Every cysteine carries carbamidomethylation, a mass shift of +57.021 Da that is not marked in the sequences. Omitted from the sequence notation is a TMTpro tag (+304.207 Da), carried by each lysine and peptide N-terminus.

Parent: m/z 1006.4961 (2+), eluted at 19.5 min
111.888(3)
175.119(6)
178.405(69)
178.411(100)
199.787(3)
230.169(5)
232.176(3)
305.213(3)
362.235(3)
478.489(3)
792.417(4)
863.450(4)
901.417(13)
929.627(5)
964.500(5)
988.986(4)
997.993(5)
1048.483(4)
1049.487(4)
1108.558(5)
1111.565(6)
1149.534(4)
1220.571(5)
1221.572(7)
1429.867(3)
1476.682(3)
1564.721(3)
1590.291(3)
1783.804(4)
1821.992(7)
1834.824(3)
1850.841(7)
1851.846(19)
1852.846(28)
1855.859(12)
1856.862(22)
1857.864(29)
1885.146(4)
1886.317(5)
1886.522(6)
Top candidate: GSSGAQATFPQGPSMER [0.90]
Mods: only the fixed ones
Molecular formula: C78[13C]7H135N23[15N]2O29S
Monoisotopic mass: 2010.9754 Da
Backbone bonds with an ion: 7 of 16
Protein: Kunitz-type protease inhibitor 1 (SPINT1, O43278)
Protein positions: 310-326
Species: Homo sapiens
Precursor neutral mass: 2010.978 Da
Explained peaks: 175.119 y1 | 305.213 cleaved tag | 362.235 b1 | 792.417 b6 | 863.450 b7 | 901.417 y8 | 964.500 b8 | 1048.483 y9 | 1049.487 y9 iso1 | 1111.565 b9 | 1149.534 y10 | 1220.571 y11 | 1476.682 y14

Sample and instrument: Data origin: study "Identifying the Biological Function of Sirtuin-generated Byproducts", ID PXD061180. The sample material stems from Homo sapiens. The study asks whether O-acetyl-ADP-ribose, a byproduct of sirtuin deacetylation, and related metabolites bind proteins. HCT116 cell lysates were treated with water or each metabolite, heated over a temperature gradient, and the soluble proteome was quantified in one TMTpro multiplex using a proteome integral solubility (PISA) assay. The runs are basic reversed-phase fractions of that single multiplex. Sample details: strain: HCT116; material: cell lysate; extract: soluble fraction after 48-58 °C heat gradient; multiplexed treatments: water control, O-acetyl-ADP-ribose, ADP-ribose, nicotinamide, NAD, AMP (1 mM each). Digestion: trypsin. Mass spectrometer: Orbitrap Fusion Lumos. Fragmentation method: HCD.